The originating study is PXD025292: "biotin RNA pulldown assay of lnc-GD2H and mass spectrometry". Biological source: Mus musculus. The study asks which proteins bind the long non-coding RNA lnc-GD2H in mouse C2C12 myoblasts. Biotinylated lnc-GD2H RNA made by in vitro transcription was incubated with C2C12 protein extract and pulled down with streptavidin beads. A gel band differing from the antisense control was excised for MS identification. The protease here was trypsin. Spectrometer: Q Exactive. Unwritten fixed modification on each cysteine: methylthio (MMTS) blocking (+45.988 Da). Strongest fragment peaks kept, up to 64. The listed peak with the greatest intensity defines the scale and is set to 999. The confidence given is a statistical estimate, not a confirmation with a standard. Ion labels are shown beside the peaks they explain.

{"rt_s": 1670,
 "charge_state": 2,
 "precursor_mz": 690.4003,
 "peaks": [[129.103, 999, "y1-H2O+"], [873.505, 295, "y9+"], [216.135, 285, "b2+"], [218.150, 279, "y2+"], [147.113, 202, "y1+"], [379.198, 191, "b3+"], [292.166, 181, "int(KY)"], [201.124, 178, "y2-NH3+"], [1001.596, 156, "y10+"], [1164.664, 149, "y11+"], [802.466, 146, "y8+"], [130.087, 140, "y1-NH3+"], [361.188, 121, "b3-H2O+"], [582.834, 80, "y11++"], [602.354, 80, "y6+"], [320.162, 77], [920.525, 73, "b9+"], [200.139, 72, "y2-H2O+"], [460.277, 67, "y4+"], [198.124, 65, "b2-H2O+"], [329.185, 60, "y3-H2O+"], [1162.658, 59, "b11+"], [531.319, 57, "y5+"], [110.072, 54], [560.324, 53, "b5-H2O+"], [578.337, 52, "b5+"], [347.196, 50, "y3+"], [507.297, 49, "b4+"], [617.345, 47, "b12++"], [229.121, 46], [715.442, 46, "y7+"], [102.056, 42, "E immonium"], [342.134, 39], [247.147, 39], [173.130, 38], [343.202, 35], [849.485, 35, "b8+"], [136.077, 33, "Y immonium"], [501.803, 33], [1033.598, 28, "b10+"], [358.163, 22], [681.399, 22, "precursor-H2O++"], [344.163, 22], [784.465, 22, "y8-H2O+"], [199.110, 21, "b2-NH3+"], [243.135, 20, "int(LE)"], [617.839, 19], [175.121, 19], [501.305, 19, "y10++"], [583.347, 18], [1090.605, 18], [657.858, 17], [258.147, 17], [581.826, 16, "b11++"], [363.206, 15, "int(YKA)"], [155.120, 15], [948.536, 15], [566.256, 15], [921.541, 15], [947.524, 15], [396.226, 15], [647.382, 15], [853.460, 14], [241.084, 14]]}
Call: SKYKASIAALEAK (confidence 0.99)
PTMs: none
Elemental formula: C62H106N16O19
Share of listed intensity explained: 87%
Bond coverage: 11 of 12
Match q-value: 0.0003
Source protein: Myosin-9 (Myh9, Q8VDD5)
Position in protein: 1803-1815
Measured neutral mass: 1378.786 Da